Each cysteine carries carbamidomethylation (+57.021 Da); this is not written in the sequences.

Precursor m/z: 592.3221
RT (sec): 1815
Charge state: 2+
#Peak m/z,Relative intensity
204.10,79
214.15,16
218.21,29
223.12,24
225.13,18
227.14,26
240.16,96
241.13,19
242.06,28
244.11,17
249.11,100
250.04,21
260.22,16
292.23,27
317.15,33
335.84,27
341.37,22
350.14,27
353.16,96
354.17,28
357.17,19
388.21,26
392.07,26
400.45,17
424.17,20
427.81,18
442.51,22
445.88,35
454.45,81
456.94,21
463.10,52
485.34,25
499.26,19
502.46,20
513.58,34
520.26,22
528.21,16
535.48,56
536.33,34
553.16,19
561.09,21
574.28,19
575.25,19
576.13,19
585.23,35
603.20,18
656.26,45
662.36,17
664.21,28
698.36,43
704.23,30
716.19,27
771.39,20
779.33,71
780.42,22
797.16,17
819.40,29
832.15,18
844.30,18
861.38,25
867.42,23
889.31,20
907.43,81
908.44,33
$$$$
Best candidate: LYKDEFAIGK
Posterior probability: 0.99
Elemental formula: C56H86N12O16
Precursor error: +1.0 ppm
Source protein: Transcription antiterminator LicT (licT, P39805)
Residues: 125-134
Species: Bacillus subtilis
Neutral mass: 1182.630 Da
Interpreted peaks: 249.11 [a2], 907.43 [y8], 454.45 [y8(2+)], 204.10 [y2], 779.33 [y7], 908.44 [y8 M+1], 317.15 [y3], 664.21 [y6], 388.21 [y4 or b3-NH3], 867.42 [b7], 780.42 [y7 M+1], 520.26 [b4]

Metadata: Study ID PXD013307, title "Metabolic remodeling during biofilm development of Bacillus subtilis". The sample was prepared from Bacillus subtilis subsp. subtilis NCIB 3610 = ATCC 6051 = DSM 10. The sample: strain: NCIB 3610; material: pellicle biofilm cells; time: 28 h. Digestion of the proteins employed trypsin. Frag. method: HCD. Fragments were measured at unit resolution, so match them within 0.5 m/z.